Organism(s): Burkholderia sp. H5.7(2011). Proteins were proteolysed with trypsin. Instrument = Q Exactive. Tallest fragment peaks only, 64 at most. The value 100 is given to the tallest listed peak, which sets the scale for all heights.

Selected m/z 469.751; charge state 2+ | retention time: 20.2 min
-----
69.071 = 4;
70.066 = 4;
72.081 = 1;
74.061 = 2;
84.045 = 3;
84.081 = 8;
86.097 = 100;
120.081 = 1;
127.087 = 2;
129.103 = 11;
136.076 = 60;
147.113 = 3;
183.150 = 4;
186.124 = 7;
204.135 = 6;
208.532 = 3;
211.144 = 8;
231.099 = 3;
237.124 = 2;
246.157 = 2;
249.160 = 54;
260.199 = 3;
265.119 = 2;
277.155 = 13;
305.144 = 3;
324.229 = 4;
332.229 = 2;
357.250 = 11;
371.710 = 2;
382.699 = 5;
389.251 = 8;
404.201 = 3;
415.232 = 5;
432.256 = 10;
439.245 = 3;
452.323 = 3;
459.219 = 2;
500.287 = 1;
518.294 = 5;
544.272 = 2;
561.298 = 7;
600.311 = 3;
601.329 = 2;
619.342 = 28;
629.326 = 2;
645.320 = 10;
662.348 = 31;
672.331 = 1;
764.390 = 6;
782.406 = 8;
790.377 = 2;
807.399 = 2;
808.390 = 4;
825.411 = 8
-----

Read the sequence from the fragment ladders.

In neutral form, the 2+ precursor at m/z 469.751 has a mass of 937.487 Da.

From the C-terminus, the y series, with water plus one proton (19.018) as its origin:
y2 246.157: +227.139 = a gap that may be A + R, or L/I + N, or Q + V (this step gives no order)
y(n) 561.298: +315.141 = a gap that may be E + W (this step gives no order)
y(n) 662.348: +101.050 = T
y(n) 825.411: +163.063 = Y
From the last y ion to the intact peptide (MH+): 113.08 = L/I

b ions: N-terminus first, starting mass one proton (1.007):
b2 277.155: +276.148 = a gap that may be L/I + Y (this step gives no order)
b(n) 764.390: +487.235 = a stretch of undetermined residues
What remains between the final b ion and the whole peptide (MH+, less water)? 156.09 = R

The complement of y 246.157 lies 71.05 from b 764.390: A

From these steps alone: LYT[gap 315.141]AR. Mass does not tell L from I, so L stands for either.

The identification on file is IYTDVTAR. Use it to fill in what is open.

315.141 Da is DVT, whose residues add up to 315.143.
Whole peptide: calculated 937.487 Da, measured 937.487.

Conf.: 0.98
What each peak is: 72.081: immonium V | 74.061: immonium T | 86.097: immonium L/I | 136.076: immonium Y | 237.124: int YT-CO | 246.157: y2 | 249.160: a2 | 265.119: int YT | 277.155: b2 | 404.201: y7-H2O++ | 544.272: y5-NH3 | 561.298: y5 | 645.320: y6-NH3 | 662.348: y6 | 764.390: b7 | 807.399: y7-H2O | 808.390: y7-NH3 | 825.411: y7